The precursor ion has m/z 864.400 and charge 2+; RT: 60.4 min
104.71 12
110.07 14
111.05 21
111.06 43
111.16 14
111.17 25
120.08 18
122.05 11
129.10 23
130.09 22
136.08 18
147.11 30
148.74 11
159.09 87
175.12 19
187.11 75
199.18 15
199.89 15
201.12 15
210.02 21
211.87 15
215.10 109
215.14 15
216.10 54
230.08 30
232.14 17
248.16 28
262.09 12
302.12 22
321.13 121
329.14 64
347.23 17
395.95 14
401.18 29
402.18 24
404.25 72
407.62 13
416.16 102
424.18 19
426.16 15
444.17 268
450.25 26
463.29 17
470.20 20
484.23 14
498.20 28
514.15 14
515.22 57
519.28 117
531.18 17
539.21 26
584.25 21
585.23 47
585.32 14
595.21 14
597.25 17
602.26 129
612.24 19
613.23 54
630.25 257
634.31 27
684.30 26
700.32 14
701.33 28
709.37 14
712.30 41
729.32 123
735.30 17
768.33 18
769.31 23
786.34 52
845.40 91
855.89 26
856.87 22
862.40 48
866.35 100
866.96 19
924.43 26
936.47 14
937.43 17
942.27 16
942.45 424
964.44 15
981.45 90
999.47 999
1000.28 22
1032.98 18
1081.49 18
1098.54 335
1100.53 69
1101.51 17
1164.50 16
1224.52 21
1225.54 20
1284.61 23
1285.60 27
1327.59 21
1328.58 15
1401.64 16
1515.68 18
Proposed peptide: DVNDWVGPPNDN[Deamidated]GVTK 99%
Formula: C74H110N20O28 | Calculated monoisotopic mass: 1726.7798 Da | Explained intensity: 74% | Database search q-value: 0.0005 | Protein: Alpha-amylase 1A (AMY1A, P0DUB6) | Location: 368-383 | Species: Homo sapiens | Residues whose order the peaks leave open: D1-V2, P9-N10
Peak labels: y1 147.11, y2 248.16, y3 347.23, y4 404.25, y5 519.28, y6 634.31, y8 845.40, y9 942.45, y10 999.47, y11 1098.54, y12 1284.61, y13++ 700.32, b2 215.10, b3 329.14, b4 444.17, b5 630.25, b6 729.32, b7 786.34, y1-H2O 129.10, y1-NH3 130.09, y9-H2O 924.43, y10-H2O 981.45, b4-H2O 426.16, b5-H2O 612.24, b5-NH3 613.23, b6-NH3 712.30, b7-H2O 768.33, b7-NH3 769.31, a2 187.11, a5 602.26, a6 701.33, parent-NH3++ 855.89, internal VT 201.12, internal ND 230.08, internal DW 302.12, internal DWV 401.18, internal NDW 416.16, internal PPND 424.18, internal VNDW 515.22, internal PPNDN[Deamidated] 539.21, immonium W 159.09

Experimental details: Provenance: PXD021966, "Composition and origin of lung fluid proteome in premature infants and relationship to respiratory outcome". Taxon: Homo sapiens. Sample conditions: material: tracheal aspirate; clinical group: intubated premature infant with lung injury. The peptides come from proteins digested with trypsin. The fragmentation method was HCD, and the measurements were made on Q Exactive.